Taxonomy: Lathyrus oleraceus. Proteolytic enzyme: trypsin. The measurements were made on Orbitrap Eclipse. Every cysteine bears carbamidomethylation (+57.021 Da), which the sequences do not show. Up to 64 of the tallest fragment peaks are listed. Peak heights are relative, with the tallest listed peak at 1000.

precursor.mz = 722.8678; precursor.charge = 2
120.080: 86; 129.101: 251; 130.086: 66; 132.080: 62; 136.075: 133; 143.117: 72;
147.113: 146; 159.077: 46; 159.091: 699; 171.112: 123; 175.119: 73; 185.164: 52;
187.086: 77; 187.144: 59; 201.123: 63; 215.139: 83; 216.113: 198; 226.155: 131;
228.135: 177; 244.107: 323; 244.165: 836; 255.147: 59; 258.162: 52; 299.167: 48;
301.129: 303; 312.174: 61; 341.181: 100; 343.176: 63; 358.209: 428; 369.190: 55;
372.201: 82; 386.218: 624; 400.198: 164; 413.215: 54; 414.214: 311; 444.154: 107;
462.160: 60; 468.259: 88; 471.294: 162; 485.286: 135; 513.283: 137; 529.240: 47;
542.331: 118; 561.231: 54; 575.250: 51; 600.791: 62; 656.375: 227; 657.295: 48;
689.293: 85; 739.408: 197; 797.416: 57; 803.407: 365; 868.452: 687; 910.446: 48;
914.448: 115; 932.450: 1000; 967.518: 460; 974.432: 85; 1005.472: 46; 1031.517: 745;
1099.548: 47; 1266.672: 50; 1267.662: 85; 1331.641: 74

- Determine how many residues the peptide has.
  13 amino acid residues.

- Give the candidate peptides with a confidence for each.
  LGGWVEM(ox)NALNPK
Certainty: 0.99

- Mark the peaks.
  129.10 (y1-H2O), 130.09 (y1-NH3), 143.12 (a2), 147.11 (y1), 159.09 (Imm-W), 171.11 (b2), 216.11 (GW-CO internal), 226.16 (y2-H2O), 228.14 (b3), 244.11 (GW internal), 244.17 (y2), 301.13 (GGW internal), 341.18 (y3-NH3), 343.18 (GWV internal), 358.21 (y3), 386.22 (a4), 400.20 (GGWV internal), 413.22 (NALN internal), 414.21 (b4), 471.29 (y4), 485.29 (a5), 513.28 (b5), 542.33 (y5), 600.79 (y10-NH3++), 656.38 (y6), 739.41 (y7-CH4SO), 803.41 (y7), 868.45 (y8-CH4SO), 910.45 (b9-CH4SO), 914.45 (y8-H2O), 932.45 (y8), 967.52 (y9-CH4SO), 974.43 (b9), 1031.52 (y9), 1331.64 (y12)

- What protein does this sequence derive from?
  Uncharacterized protein (KIW84_050406, A0A9D5AC14, Pisum sativum), residues 326 to 338.